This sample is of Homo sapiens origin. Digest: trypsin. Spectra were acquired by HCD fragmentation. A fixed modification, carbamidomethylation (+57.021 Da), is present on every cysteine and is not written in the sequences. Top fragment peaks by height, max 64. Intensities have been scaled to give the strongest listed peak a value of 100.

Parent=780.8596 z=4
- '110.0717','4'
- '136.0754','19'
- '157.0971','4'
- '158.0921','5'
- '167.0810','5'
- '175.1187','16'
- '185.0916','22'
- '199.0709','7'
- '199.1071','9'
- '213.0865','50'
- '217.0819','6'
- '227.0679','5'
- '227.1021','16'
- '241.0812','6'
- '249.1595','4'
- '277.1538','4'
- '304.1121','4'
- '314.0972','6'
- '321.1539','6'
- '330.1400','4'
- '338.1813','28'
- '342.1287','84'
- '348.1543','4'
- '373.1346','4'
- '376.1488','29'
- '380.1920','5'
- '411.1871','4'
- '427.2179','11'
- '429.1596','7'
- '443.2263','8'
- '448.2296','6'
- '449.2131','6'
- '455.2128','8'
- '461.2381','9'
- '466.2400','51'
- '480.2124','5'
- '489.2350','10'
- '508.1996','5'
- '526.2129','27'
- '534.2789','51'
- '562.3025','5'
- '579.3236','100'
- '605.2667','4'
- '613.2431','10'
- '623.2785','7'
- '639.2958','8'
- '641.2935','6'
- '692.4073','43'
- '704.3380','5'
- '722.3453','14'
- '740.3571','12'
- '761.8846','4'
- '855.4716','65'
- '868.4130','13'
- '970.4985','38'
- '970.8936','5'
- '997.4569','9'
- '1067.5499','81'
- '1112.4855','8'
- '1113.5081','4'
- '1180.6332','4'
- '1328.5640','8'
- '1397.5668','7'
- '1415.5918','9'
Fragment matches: 110.07 (H immonium) | 136.08 (Y immonium) | 157.10 (int SP-CO) | 158.09 (y1-NH3) | 167.08 (int SP-H2O) | 175.12 (y1) | 185.09 (int SP) | 199.07 (int SE-H2O) | 199.11 (int PE-CO) | 213.09 (int PD) | 217.08 (int SE) | 227.10 (int PE) | 249.16 (int YL-CO) | 277.15 (int YL) | 304.11 (int SES) | 338.18 (y2) | 342.13 (int PED) | 373.13 (int QED) | 376.15 (int PDY) | 380.19 (b3) | 411.19 (int PSPE) | 429.16 (int SPED) | 448.23 (y3-H2O) | 449.21 (b4-H2O) | 455.21 (int PEDI) | 466.24 (y3) | 489.24 (int IPDY) | 526.21 (int PSPED) | 534.28 (y8²⁺) | 562.30 (y4-NH3) | 579.32 (y4) | 623.28 (b6-H2O) | 639.30 (int PSPEDI) | 641.29 (b6) | 692.41 (y5) | 704.34 (y11-NH3²⁺) | 722.35 (b7-H2O) | 740.36 (b7) | 855.47 (y6) | 868.41 (b8) | 970.50 (y7) | 970.89 (b18²⁺) | 997.46 (b9) | 1067.55 (y8) | 1112.49 (b10) | 1180.63 (y9) | 1328.56 (b12) | 1397.57 (b13-H2O) | 1415.59 (b13)
Sequence: LEHSSSVQEDSESPSPEDIPDYLLQYR - very strong
Molecular formula: C134H202N34O52
Mass error: -3.7 ppm
Matched intensity: 91%
Backbone bonds with an ion: 17 of 26
Species: Homo sapiens
Measured neutral mass: 3119.409 Da